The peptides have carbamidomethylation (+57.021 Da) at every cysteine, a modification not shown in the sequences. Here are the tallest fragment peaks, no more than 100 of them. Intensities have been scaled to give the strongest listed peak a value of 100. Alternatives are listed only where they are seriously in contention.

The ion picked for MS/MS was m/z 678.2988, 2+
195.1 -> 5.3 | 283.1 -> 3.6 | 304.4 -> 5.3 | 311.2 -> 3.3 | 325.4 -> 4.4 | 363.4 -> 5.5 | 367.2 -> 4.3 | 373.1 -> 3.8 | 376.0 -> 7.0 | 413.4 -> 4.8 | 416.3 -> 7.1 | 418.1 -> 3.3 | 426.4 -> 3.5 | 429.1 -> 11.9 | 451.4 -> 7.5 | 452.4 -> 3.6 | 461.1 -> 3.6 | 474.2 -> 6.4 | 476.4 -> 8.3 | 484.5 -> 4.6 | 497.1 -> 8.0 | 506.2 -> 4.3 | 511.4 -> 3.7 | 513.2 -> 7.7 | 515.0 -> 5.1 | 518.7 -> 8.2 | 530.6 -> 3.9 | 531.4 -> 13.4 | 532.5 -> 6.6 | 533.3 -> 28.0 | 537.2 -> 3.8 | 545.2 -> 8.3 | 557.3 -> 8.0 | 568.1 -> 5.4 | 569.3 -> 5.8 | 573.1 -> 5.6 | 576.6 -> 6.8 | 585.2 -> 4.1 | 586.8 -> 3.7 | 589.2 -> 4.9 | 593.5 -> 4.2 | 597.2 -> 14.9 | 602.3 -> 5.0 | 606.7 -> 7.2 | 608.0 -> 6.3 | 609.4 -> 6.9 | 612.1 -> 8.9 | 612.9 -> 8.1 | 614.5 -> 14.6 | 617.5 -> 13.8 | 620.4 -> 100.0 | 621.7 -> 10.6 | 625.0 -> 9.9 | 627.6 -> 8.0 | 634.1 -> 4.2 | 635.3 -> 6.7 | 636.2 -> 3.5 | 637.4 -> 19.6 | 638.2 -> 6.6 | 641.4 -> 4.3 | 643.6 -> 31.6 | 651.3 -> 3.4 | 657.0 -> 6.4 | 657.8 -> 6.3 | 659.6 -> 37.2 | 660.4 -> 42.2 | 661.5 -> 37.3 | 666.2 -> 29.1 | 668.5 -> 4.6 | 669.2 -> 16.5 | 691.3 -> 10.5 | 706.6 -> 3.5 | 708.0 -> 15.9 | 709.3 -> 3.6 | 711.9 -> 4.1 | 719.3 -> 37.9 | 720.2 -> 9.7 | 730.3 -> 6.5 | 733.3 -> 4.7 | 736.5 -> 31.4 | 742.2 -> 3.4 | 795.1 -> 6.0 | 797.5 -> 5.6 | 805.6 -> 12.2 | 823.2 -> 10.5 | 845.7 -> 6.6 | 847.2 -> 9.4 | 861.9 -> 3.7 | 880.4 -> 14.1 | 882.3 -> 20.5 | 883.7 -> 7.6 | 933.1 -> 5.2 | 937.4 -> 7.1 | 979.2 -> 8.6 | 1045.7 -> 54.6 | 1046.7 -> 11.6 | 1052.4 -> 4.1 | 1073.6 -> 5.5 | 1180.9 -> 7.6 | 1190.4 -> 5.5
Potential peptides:
#1 YFYYVSGGDER (confidence 0.99)
PTMs: none | Calculated monoisotopic mass: 1354.5830 Da | Matched intensity: 39% | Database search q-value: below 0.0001 | Residues the ladder does not order: E10-R11
Fragment assignments:
y2	304.4
b2	311.2
b3	474.2
y4	476.4
y5	533.3
y10++	597.2
y6-H2O	602.3
a4	609.4
y6	620.4
b4	637.4
b4 iso1	638.2
parent-H2O++	669.2
y7	719.3
y7 iso1	720.2
b5	736.5
b6	823.2
b7	880.4
y8	882.3
b8	937.4
y9	1045.7
y9 iso1	1046.7

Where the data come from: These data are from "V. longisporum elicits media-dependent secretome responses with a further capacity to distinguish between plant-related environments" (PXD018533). The sample was sourced from Verticillium longisporum. Sample details: strain: Vl43; material: culture supernatant (exoproteome); medium: simulated xylem medium; time: 4 days in test medium after 4 days pre-culture. Enzymatic digestion was performed using trypsin. Instrument and fragmentation method: LTQ Orbitrap Velos, CID. The fragment scans are low resolution (about ±0.5 m/z).